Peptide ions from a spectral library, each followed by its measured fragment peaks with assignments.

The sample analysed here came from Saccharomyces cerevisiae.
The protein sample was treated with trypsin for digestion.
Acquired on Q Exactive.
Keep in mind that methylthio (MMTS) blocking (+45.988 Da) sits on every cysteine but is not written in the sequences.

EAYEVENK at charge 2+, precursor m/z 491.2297
pic 70.07 intensité 41 / pic 72.08 intensité 13 (imm(V)) / pic 74.06 intensité 9 / pic 84.04 intensité 16 (imm(E-H2O)) / pic 84.08 intensité 24 (imm(K-NH3)) / pic 86.10 intensité 43 / pic 88.04 intensité 3 / pic 101.07 intensité 10 /
pic 102.06 intensité 24 (a1) / pic 110.07 intensité 11 / pic 112.09 intensité 3 / pic 120.08 intensité 13 / pic 128.08 intensité 9 / pic 129.07 intensité 2 / pic 129.10 intensité 52 (y1-H2O) / pic 130.09 intensité 8 (y1-NH3) /
pic 131.12 intensité 2 / pic 133.06 intensité 3 / pic 136.08 intensité 100 (imm(Y)) / pic 147.11 intensité 15 (y1) / pic 155.08 intensité 20 / pic 158.09 intensité 2 / pic 171.11 intensité 2 / pic 173.09 intensité 18 (a2) /
pic 173.13 intensité 29 / pic 175.12 intensité 24 / pic 181.10 intensité 2 / pic 183.08 intensité 16 (b2-H2O) / pic 183.11 intensité 3 / pic 187.07 intensité 7 / pic 187.14 intensité 49 / pic 199.11 intensité 2 /
pic 200.14 intensité 2 / pic 201.09 intensité 4 (b2) / pic 201.12 intensité 7 / pic 209.09 intensité 2 / pic 215.14 intensité 3 / pic 225.07 intensité 2 / pic 226.12 intensité 6 / pic 229.12 intensité 2 /
pic 235.08 intensité 20 / pic 240.10 intensité 2 / pic 244.13 intensité 7 (y2-NH3) / pic 244.17 intensité 2 / pic 249.12 intensité 2 / pic 252.11 intensité 12 / pic 252.13 intensité 2 / pic 261.15 intensité 29 (y2) /
pic 265.12 intensité 13 / pic 293.11 intensité 24 / pic 318.14 intensité 6 / pic 337.15 intensité 2 / pic 343.16 intensité 2 (int VEN) / pic 346.14 intensité 9 (b3-H2O) / pic 355.16 intensité 2 / pic 372.19 intensité 21 (y3-H2O) /
pic 390.20 intensité 13 (y3) / pic 391.19 intensité 2 (y6(2+)) / pic 393.19 intensité 7 / pic 428.26 intensité 6 / pic 447.16 intensité 3 / pic 475.18 intensité 3 (b4-H2O) / pic 489.26 intensité 34 (y4) / pic 506.19 intensité 3 /
pic 540.43 intensité 2 / pic 546.25 intensité 2 / pic 551.25 intensité 3 / pic 584.83 intensité 2 / pic 600.30 intensité 9 (y5-H2O) / pic 618.31 intensité 25 (y5) / pic 643.31 intensité 15 / pic 657.86 intensité 2 /
pic 658.35 intensité 4 / pic 721.91 intensité 3 / pic 722.26 intensité 7 / pic 767.32 intensité 8 / pic 781.37 intensité 11 (y6) / pic 807.95 intensité 3
P(correct): 0.99

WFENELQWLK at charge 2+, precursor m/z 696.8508
pic 101.07 intensité 5 (imm(Q)) / pic 102.06 intensité 4 (imm(E)) / pic 110.07 intensité 3 / pic 112.08 intensité 3 / pic 120.08 intensité 22 (imm(F)) / pic 129.10 intensité 17 (y1-H2O) / pic 130.07 intensité 33 / pic 130.09 intensité 29 (y1-NH3) /
pic 132.08 intensité 19 / pic 136.08 intensité 21 / pic 141.10 intensité 3 / pic 147.11 intensité 29 (y1) / pic 157.10 intensité 10 / pic 157.13 intensité 3 / pic 159.09 intensité 100 (imm(W)) / pic 160.08 intensité 4 /
pic 170.06 intensité 43 / pic 175.11 intensité 9 / pic 185.09 intensité 3 / pic 187.09 intensité 6 / pic 197.13 intensité 3 / pic 201.12 intensité 3 / pic 203.10 intensité 4 / pic 214.09 intensité 4 /
pic 226.08 intensité 5 (int EN-H2O) / pic 228.13 intensité 9 / pic 232.11 intensité 5 / pic 234.13 intensité 31 / pic 235.14 intensité 3 / pic 237.12 intensité 3 / pic 242.15 intensité 9 (int LQ) / pic 242.19 intensité 3 (y2-H2O) /
pic 244.09 intensité 7 (int EN) / pic 244.11 intensité 10 / pic 244.16 intensité 4 / pic 249.12 intensité 4 (int FE-CO) / pic 253.10 intensité 4 / pic 260.20 intensité 16 (y2) / pic 261.14 intensité 17 / pic 272.18 intensité 5 (int WL-CO) /
pic 277.12 intensité 3 (int FE) / pic 283.14 intensité 3 / pic 289.13 intensité 72 / pic 300.17 intensité 3 (int WL) / pic 306.16 intensité 62 (a2) / pic 313.22 intensité 4 / pic 315.14 intensité 4 (int QW) / pic 315.20 intensité 6 /
pic 317.13 intensité 24 / pic 334.15 intensité 13 (b2) / pic 353.18 intensité 4 (int ELQ-H2O) / pic 355.13 intensité 5 (int ENE-H2O) / pic 357.18 intensité 7 (int NEL) / pic 371.19 intensité 3 (int ELQ) / pic 373.13 intensité 6 (int ENE) / pic 395.15 intensité 4 /
pic 400.16 intensité 3 / pic 418.18 intensité 5 / pic 428.23 intensité 8 (int LQW) / pic 429.24 intensité 3 / pic 446.18 intensité 7 / pic 446.27 intensité 36 (y3) / pic 463.20 intensité 5 (b3) / pic 468.21 intensité 7 /
pic 485.23 intensité 5 (int NELQ) / pic 486.22 intensité 4 (int ENEL) / pic 520.20 intensité 4 (int FENE) / pic 556.32 intensité 8 (y4-H2O) / pic 557.31 intensité 9 (y4-NH3) / pic 558.31 intensité 3 / pic 560.21 intensité 5 (b4-NH3) / pic 574.33 intensité 16 (y4) /
pic 614.27 intensité 5 / pic 647.24 intensité 3 / pic 649.24 intensité 3 / pic 661.25 intensité 4 / pic 671.31 intensité 3 / pic 687.42 intensité 19 (y5) / pic 689.25 intensité 8 (b5-NH3) / pic 761.35 intensité 3 /
pic 782.34 intensité 4 / pic 783.33 intensité 5 / pic 798.44 intensité 3 (y6-H2O) / pic 800.35 intensité 6 / pic 802.34 intensité 4 (b6-NH3) / pic 816.46 intensité 8 (y6) / pic 817.46 intensité 4 / pic 913.48 intensité 5 (y7-NH3) /
pic 914.46 intensité 4 / pic 930.51 intensité 23 (y7) / pic 1041.53 intensité 9 (y8-H2O) / pic 1042.53 intensité 11 (y8-NH3) / pic 1043.50 intensité 3 / pic 1059.54 intensité 50 (y8) / pic 1070.51 intensité 3 / pic 1147.52 intensité 4 /
pic 1150.60 intensité 3 / pic 1189.58 intensité 3 (y9-NH3) / pic 1206.61 intensité 26 (y9) / pic 1289.65 intensité 3
P(correct): 0.99

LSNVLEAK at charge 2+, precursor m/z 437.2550
pic 70.07 intensité 6 / pic 72.08 intensité 10 (imm(V)) / pic 74.06 intensité 3 / pic 84.04 intensité 3 (imm(E-H2O)) / pic 84.08 intensité 9 (imm(K-NH3)) / pic 86.10 intensité 100 (imm(L/I)) / pic 87.06 intensité 8 (imm(N)) / pic 101.07 intensité 2 /
pic 102.06 intensité 2 (imm(E)) / pic 110.07 intensité 9 / pic 120.08 intensité 7 / pic 125.11 intensité 3 / pic 129.10 intensité 11 (y1-H2O) / pic 130.06 intensité 1 / pic 130.09 intensité 6 (y1-NH3) / pic 136.08 intensité 5 /
pic 147.11 intensité 7 (y1) / pic 155.12 intensité 3 / pic 157.10 intensité 1 / pic 159.09 intensité 7 / pic 173.13 intensité 14 (a2) / pic 175.12 intensité 5 / pic 186.12 intensité 5 (int NV-CO) / pic 187.14 intensité 3 /
pic 201.12 intensité 8 (b2) / pic 202.08 intensité 3 (int SN) / pic 214.12 intensité 4 (int NV) / pic 218.15 intensité 12 (y2) / pic 243.13 intensité 1 (int LE) / pic 244.16 intensité 1 / pic 255.15 intensité 1 / pic 267.11 intensité 3 /
pic 272.17 intensité 3 / pic 301.15 intensité 4 (int SNV) / pic 303.16 intensité 3 / pic 314.17 intensité 1 (int LEA) / pic 315.17 intensité 3 (b3) / pic 329.18 intensité 5 (y3-H2O) / pic 347.19 intensité 5 (y3) / pic 381.15 intensité 1 /
pic 414.23 intensité 1 (b4) / pic 456.24 intensité 1 (int NVLE) / pic 460.27 intensité 10 (y4) / pic 480.22 intensité 4 / pic 496.26 intensité 3 / pic 541.31 intensité 3 / pic 559.34 intensité 4 (y5) / pic 605.31 intensité 3 /
pic 643.33 intensité 2 / pic 656.36 intensité 1 (b6) / pic 673.38 intensité 8 (y6) / pic 760.42 intensité 12 (y7)
P(correct): 0.99

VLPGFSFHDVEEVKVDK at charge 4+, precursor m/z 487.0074
pic 134.99 intensité 4 / pic 136.07 intensité 11 / pic 141.10 intensité 4 / pic 147.11 intensité 31 (y1) / pic 155.07 intensité 5 / pic 155.08 intensité 23 / pic 159.08 intensité 5 / pic 159.09 intensité 30 /
pic 169.13 intensité 4 / pic 173.05 intensité 5 / pic 175.12 intensité 12 / pic 177.10 intensité 6 / pic 180.98 intensité 6 / pic 183.15 intensité 5 / pic 185.16 intensité 100 (a2) / pic 187.09 intensité 3 /
pic 187.11 intensité 5 / pic 187.14 intensité 3 / pic 195.12 intensité 6 / pic 197.13 intensité 4 / pic 199.18 intensité 15 / pic 201.12 intensité 6 / pic 208.98 intensité 4 / pic 213.16 intensité 32 (b2) /
pic 215.14 intensité 11 / pic 228.17 intensité 5 / pic 229.12 intensité 6 / pic 234.12 intensité 4 / pic 235.11 intensité 4 / pic 239.15 intensité 6 / pic 244.16 intensité 4 / pic 251.15 intensité 3 /
pic 253.09 intensité 11 / pic 254.15 intensité 6 / pic 256.98 intensité 5 / pic 260.20 intensité 6 / pic 262.14 intensité 29 (y2) / pic 272.18 intensité 4 / pic 283.17 intensité 4 / pic 294.69 intensité 4 (y5(2+)) /
pic 302.15 intensité 5 (int PGF) / pic 327.20 intensité 5 / pic 337.16 intensité 4 / pic 343.20 intensité 5 (y3-H2O) / pic 358.16 intensité 6 (int VEE) / pic 361.21 intensité 20 (y3) / pic 371.23 intensité 3 / pic 394.67 intensité 38 /
pic 395.22 intensité 3 / pic 448.25 intensité 4 / pic 457.23 intensité 3 (int VEEV) / pic 473.19 intensité 4 (int DVEE) / pic 474.26 intensité 4 / pic 477.24 intensité 14 / pic 478.27 intensité 3 / pic 489.30 intensité 16 (y4) /
pic 502.32 intensité 4 / pic 508.26 intensité 5 / pic 524.79 intensité 10 / pic 529.29 intensité 4 / pic 531.29 intensité 17 / pic 536.25 intensité 7 (int PGFSF) / pic 537.24 intensité 4 / pic 538.28 intensité 4 /
pic 542.30 intensité 6 / pic 548.26 intensité 4 / pic 573.25 intensité 5 / pic 576.31 intensité 4 / pic 578.62 intensité 4 / pic 581.31 intensité 6 / pic 588.37 intensité 5 (y5) / pic 590.30 intensité 4 (y10-H2O(2+)) /
pic 599.31 intensité 11 (y10(2+)) / pic 599.80 intensité 5 / pic 630.35 intensité 5 / pic 636.84 intensité 4 / pic 658.32 intensité 6 / pic 673.32 intensité 4 / pic 690.39 intensité 4 / pic 691.27 intensité 4 /
pic 712.35 intensité 5 / pic 714.37 intensité 4 / pic 716.35 intensité 6 (y12(2+)) / pic 716.86 intensité 11 (y12(2+) 13C) / pic 717.42 intensité 4 (y6) / pic 790.36 intensité 4 / pic 799.42 intensité 3 / pic 818.40 intensité 15 (y14(2+)) /
pic 819.42 intensité 21 / pic 828.44 intensité 4 (y7-H2O) / pic 846.46 intensité 18 (y7) / pic 887.40 intensité 4 / pic 914.45 intensité 4 (y16-H2O(2+)) / pic 945.52 intensité 12 (y8) / pic 1016.46 intensité 5 / pic 1060.55 intensité 10 (y9) /
pic 1145.49 intensité 4 / pic 1147.50 intensité 12 / pic 1244.54 intensité 5 / pic 1687.97 intensité 4
P(correct): 0.99